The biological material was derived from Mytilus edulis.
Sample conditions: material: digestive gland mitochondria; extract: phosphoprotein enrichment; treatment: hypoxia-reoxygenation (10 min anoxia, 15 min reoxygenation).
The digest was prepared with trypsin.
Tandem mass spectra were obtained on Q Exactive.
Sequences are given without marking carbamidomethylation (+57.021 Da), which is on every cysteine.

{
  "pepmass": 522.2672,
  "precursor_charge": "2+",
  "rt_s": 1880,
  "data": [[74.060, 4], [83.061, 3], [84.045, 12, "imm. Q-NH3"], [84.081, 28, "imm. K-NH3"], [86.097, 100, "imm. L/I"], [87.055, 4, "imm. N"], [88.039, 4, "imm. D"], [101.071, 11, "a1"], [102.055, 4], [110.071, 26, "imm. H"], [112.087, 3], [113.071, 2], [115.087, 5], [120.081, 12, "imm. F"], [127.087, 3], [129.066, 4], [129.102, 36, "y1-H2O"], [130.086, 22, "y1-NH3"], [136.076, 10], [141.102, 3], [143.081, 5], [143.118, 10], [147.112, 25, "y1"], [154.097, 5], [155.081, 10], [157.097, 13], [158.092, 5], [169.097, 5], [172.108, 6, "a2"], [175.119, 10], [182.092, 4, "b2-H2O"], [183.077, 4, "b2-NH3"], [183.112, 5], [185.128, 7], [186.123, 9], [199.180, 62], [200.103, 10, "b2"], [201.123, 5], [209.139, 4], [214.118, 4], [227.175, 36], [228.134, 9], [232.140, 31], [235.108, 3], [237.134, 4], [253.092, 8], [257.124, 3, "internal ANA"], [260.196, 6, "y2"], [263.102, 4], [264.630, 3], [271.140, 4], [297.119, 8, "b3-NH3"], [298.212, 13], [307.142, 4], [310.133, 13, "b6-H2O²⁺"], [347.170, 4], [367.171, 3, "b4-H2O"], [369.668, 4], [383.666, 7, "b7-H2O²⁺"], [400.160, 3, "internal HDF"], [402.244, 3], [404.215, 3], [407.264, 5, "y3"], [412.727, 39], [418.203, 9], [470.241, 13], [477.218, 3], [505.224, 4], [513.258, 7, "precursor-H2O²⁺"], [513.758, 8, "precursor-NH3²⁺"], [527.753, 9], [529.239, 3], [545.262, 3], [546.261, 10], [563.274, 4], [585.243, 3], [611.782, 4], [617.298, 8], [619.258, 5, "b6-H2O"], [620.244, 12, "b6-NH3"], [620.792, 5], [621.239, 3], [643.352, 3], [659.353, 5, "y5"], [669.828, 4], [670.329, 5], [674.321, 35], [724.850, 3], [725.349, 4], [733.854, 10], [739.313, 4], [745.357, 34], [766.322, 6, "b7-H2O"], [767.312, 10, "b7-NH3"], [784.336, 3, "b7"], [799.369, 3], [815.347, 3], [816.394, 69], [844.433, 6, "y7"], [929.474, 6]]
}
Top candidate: QANAHDFIK, probability 99%
Share of listed intensity explained: 39%
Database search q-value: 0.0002
Order not shown by the fragments: Q1-A2, N3-A4, H5-D6
Probably mixed in: LLAAGAQADGR [z=2] - y1 (175.119), b2 (227.175), y2 (232.140), b3 (298.212), y4 (418.203), y5 (546.261), y6 (617.298), y7 (674.321), y8 (745.357), y9 (816.394), y10 (929.474)